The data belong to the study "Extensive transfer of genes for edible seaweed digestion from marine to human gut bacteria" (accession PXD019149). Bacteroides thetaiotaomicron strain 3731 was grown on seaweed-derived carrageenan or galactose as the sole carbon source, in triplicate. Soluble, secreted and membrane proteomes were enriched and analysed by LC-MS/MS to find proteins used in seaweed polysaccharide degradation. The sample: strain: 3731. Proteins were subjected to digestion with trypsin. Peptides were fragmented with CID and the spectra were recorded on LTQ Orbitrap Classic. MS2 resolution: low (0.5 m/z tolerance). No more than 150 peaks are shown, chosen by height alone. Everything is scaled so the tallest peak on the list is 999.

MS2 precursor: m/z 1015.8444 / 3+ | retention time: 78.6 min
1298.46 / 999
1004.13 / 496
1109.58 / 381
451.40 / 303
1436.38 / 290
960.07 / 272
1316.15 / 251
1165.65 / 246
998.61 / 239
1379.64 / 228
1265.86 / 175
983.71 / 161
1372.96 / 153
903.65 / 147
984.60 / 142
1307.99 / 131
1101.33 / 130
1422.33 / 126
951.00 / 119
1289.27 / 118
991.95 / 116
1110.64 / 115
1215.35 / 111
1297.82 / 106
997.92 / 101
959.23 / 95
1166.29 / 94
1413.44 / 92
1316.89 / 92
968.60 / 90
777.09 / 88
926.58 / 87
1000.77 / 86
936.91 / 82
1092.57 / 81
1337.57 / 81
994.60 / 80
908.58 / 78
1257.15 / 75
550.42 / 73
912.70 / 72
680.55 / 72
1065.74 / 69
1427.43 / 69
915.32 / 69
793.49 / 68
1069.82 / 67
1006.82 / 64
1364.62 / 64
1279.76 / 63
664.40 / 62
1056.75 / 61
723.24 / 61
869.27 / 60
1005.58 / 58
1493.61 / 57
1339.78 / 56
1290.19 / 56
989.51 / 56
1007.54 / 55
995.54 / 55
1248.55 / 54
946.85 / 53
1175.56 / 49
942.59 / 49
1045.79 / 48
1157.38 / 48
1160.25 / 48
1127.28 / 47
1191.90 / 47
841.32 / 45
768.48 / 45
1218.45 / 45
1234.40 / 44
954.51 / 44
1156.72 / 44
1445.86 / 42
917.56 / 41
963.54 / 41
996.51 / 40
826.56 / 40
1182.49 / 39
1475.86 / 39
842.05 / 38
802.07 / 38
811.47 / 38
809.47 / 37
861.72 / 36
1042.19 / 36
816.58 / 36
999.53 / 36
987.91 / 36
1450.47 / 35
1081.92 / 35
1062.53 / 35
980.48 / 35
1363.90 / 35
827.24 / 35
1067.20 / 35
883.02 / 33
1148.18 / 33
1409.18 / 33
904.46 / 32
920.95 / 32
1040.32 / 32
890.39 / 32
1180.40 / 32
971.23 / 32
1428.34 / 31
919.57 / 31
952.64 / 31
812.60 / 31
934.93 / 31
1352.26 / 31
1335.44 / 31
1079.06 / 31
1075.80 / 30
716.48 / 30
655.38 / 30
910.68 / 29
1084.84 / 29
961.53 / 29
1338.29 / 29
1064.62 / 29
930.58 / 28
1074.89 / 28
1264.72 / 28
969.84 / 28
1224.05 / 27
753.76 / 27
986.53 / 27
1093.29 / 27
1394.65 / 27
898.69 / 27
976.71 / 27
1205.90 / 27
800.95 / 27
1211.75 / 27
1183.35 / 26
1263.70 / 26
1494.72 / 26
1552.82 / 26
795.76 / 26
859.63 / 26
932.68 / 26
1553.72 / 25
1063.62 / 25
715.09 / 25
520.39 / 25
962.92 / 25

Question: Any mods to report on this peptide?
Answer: No modifications to list.

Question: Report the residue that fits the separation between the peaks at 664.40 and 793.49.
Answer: Observed 129.09, residue mass 129.04, matched to glutamate (E).

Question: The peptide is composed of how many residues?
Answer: 27 residues.

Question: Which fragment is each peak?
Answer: 451.40 y3 | 550.42 y4 | 664.40 y5 | 793.49 y6 | 1109.58 y9 | 1552.82 y13 | 777.09 y13^2 | 926.58 y16^2 | 991.95 y17^2 | 1101.33 y19^2 | 1165.65 y20^2 | 1215.35 y21^2 | 1265.86 y22^2 | 1316.15 y23^2 | 1372.96 y24^2 | 1422.33 y25^2 | 716.48 b7 | 1394.65 b13 | 1298.46 b24^2 | 1379.64 b25^2 | 1436.38 b26^2 | 1413.44 y25-18^2 | 903.65 b17-18^2 | 960.07 b18-18^2 | 1289.27 b24-18^2 | 1110.64 y9+i | 1553.72 y13+i

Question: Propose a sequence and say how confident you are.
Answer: TTVLTTVEAFMEAVKDSLSNDENVYLR (prob. 0.99)

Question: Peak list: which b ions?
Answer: b7, b13, b24, b25 and b26.

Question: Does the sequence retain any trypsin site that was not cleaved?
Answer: It contains 1, located after K15.

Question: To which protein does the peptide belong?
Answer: Integration host factor subunit beta (hup1, A0A0P0F3K5), residues 19 to 45.

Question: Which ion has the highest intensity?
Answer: Ion b24^2 is the peak at m/z 1298.46: the first 24 residues (TTVLTTVEAFMEAVKDSLSNDENV), charge 2+.